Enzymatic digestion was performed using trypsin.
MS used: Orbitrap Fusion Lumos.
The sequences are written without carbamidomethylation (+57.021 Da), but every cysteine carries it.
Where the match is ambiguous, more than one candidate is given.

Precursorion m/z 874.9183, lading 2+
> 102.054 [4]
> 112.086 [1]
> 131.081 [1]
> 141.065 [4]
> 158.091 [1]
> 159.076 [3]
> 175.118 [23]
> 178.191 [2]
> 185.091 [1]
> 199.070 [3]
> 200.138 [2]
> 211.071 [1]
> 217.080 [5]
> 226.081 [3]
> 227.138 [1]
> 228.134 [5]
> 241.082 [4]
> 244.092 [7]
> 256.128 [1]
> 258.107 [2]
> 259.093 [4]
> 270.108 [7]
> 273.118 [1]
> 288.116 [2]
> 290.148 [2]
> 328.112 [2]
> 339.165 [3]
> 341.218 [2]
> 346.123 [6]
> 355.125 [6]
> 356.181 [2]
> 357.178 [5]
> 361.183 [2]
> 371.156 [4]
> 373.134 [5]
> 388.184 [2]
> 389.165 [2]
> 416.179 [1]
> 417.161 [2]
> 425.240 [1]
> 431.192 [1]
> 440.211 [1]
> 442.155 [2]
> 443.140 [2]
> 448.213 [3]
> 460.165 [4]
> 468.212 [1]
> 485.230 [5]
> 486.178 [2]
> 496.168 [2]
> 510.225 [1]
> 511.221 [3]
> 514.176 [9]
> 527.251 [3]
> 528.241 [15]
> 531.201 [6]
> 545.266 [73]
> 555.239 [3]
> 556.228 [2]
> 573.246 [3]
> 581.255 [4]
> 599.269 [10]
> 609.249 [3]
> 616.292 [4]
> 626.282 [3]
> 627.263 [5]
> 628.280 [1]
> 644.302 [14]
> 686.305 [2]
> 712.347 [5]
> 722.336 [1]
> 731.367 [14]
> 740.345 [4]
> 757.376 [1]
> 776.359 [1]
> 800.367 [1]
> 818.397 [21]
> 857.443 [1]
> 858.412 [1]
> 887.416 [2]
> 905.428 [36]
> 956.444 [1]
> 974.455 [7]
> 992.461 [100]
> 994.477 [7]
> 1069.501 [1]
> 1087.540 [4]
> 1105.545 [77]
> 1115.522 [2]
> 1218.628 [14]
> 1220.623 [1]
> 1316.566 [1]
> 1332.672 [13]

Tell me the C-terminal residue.
Arginine, i.e. R.

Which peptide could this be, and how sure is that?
{"ASEENLLSSSSVPSADR": "99%"}

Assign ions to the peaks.
m/z 175.12: y1
m/z 290.15: y2
m/z 361.18: y3
m/z 448.21: y4
m/z 545.27: y5
m/z 731.37: y7
m/z 818.40: y8
m/z 905.43: y9
m/z 992.46: y10
m/z 1105.55: y11
m/z 1218.63: y12
m/z 1332.67: y13
m/z 159.08: b2
m/z 288.12: b3
m/z 417.16: b4
m/z 531.20: b5
m/z 757.38: b7
m/z 158.09: y1-NH3
m/z 273.12: y2-NH3
m/z 431.19: y4-NH3
m/z 527.25: y5-H2O
m/z 528.24: y5-NH3
m/z 887.42: y9-H2O
m/z 974.46: y10-H2O
m/z 1087.54: y11-H2O
m/z 141.07: b2-H2O
m/z 270.11: b3-H2O
m/z 514.18: b5-NH3
m/z 626.28: b6-H2O
m/z 627.26: b6-NH3
m/z 740.35: b7-NH3
m/z 131.08: a2
m/z 389.17: a4
m/z 185.09: internal PS
m/z 199.07: internal SE-H2O
m/z 200.14: internal NL-CO
m/z 217.08: internal SE
m/z 226.08: internal EN-H2O
m/z 228.13: internal NL
m/z 241.08: internal EE-H2O
m/z 244.09: internal EN
m/z 256.13: internal PSA
m/z 259.09: internal EE
m/z 328.11: internal SEE-H2O
m/z 339.17: internal ENL-H2O
m/z 341.22: internal NLL
m/z 346.12: internal SEE
m/z 355.13: internal EEN-H2O
m/z 357.18: internal ENL
m/z 371.16: internal PSAD
m/z 373.13: internal EEN
m/z 460.17: internal SEEN
m/z 102.05: E immonium
m/z 112.09: R-NH3 immonium

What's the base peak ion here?
The ion at m/z 992.461 is y10, corresponding to the last 10 residues (SSSSVPSADR), charge 1+.

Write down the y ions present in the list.
y1, y2, y3, y4, y5, y7, y8, y9, y10, y11, y12 and y13.

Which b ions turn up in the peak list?
b2, b3, b4, b5 and b7.

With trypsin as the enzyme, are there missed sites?
Count: 0.